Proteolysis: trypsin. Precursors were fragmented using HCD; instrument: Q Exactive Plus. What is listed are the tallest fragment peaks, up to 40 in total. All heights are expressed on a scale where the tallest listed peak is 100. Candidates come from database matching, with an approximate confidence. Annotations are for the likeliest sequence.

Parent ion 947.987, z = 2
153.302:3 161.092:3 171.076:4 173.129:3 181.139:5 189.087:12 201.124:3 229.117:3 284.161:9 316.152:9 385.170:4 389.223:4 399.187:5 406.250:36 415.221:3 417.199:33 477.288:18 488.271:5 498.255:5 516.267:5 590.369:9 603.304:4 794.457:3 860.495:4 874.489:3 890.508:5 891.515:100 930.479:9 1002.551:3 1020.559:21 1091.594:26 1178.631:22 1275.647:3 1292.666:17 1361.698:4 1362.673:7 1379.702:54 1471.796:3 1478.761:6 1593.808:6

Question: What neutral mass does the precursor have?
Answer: The neutral mass is 1893.959 Da, from (m/z − 1.00728) × 2.

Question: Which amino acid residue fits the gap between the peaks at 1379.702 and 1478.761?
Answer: The gap is 99.059, which matches valine (V), residue mass 99.068.

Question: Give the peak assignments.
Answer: 181.139 -> y1, 406.250 -> y4, 477.288 -> y5, 590.369 -> y6, 794.457 -> y8, 891.515 -> y9, 1020.559 -> y10, 1091.594 -> y11, 1178.631 -> y12, 1292.666 -> y13, 1379.702 -> y14, 1478.761 -> y15, 1593.808 -> y16, 189.087 -> b2, 417.199 -> b4, 516.267 -> b5, 603.304 -> b6, 389.223 -> y4-NH3, 874.489 -> y9-NH3, 1002.551 -> y10-H2O, 1275.647 -> y13-NH3, 1361.698 -> y14-H2O, 1362.673 -> y14-NH3, 171.076 -> b2-H2O, 284.161 -> b3-H2O, 399.187 -> b4-H2O, 498.255 -> b5-H2O, 161.092 -> a2, 488.271 -> a5, 173.129 -> internal SL-CO, 201.124 -> internal SL, 229.117 -> internal LD, 316.152 -> internal SLD, 385.170 -> internal SAEP, 415.221 -> internal SLDV

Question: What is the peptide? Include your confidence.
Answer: TSLDVSNSAEPGFLAPGAR[Label:13C(6)] (confidence 99%)

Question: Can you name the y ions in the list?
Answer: y1, y4, y5, y6, y8, y9, y10, y11, y12, y13, y14, y15 and y16.

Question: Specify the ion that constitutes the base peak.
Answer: The signal at m/z 891.515 is annotated y9: the last 9 residues (PGFLAPGAR), charge 1+.

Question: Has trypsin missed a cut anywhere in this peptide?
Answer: No missed cleavages.